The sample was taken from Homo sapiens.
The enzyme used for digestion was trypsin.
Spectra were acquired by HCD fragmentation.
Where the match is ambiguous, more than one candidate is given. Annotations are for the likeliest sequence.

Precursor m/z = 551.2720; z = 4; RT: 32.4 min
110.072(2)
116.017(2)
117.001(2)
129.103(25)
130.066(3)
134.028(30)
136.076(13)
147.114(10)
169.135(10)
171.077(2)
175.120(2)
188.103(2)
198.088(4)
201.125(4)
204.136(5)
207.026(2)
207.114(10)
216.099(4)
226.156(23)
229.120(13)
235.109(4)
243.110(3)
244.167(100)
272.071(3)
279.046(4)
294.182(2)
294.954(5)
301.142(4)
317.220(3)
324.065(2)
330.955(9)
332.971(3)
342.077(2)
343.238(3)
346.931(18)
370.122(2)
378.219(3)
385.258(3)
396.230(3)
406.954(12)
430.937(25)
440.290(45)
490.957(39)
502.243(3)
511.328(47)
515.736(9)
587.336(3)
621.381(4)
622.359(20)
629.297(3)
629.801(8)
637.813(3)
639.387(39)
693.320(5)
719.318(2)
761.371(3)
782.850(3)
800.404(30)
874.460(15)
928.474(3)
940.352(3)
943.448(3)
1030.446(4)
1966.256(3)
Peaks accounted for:
110.072: Imm-H
129.103: y1-H2O
147.114: y1
188.103: a2
198.088: b2-H2O
216.099: b2
226.156: y2-H2O
243.110: NQ internal
244.167: y2
294.182: PVP internal
343.238: y3
440.290: y4
511.328: y5
515.736: b10-NH3^2
629.297: b12-NH3^2
637.813: b12^2
693.320: b13-NH3^2
800.404: y7
Assignment: QSPFHGNHAAINQC(cam)Q(deam)APVPK - tentative; alternatively QSPFHGNHAAINQ(deam)C(cam)QAPVPK - doubtful
Source protein: Protein FAM117B (FAM117B, Q6P1L5); Position in protein: 306-325; Taxon: Homo sapiens; Measured neutral mass: 2201.059 Da